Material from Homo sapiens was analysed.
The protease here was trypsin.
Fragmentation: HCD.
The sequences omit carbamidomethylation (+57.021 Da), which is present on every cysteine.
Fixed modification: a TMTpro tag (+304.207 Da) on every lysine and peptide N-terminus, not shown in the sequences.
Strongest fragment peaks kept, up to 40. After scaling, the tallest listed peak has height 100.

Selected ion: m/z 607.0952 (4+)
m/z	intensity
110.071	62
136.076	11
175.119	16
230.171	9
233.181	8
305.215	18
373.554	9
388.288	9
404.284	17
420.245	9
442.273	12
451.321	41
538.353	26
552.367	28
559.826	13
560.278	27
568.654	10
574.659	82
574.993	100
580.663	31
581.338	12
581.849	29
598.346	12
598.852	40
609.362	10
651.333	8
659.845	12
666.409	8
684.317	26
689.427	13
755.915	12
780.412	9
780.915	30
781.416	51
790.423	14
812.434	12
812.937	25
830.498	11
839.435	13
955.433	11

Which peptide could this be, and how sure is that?
HKEDVYENLHTK, confident, 99%

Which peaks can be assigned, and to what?
451.321 = y1 +K, 552.367 = y2 +T, 689.427 = y3 +H, 442.273 = b1 +H, 559.826 = b4++ +KED, 373.554 = b4+++, 609.362 = b5++ +V, 812.434 = b8++ +YEN, 110.071 = imm. H, 136.076 = imm. Y, 305.215 = cleaved tag

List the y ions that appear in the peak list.
y1, y2 and y3.